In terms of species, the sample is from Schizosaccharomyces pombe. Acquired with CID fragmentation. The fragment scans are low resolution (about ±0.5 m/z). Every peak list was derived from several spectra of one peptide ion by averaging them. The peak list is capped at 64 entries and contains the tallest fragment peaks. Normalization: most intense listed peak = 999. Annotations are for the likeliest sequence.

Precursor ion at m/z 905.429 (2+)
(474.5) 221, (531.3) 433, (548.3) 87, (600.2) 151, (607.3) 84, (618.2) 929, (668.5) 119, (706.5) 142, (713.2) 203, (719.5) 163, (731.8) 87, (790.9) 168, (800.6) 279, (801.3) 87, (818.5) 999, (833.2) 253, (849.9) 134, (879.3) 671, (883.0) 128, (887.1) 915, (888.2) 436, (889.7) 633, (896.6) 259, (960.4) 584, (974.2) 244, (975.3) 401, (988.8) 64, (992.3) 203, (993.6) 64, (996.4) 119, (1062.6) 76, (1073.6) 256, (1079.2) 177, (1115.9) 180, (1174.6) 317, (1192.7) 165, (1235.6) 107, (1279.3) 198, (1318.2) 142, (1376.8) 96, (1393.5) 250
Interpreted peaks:
531.3 → y5
618.2 → y6 +S
818.5 → y8 +SL
889.7 → y9 +A
960.4 → y10 +A
1073.6 → y11 +L
992.3 → b9
1192.7 → b11 +SL
1393.5 → b14 +SGG
600.2 → y6-18
801.3 → y8-17
833.2 → b7-17
975.3 → b9-17
1062.6 → b10-17
1174.6 → b11-18
896.6 → parent-18^2+
Suggested sequence: GNTDYWLAASLSGGNQR 99%
Mods: none; Chemical formula: C77H116N24O27; Intensity explained: 53%; Cleavages seen: 7 of 16; From protein: Uncharacterized protein tam10 (tam10, G2TRQ9); Residues the ladder does not order: G1-W6, S10-L11, N15-R17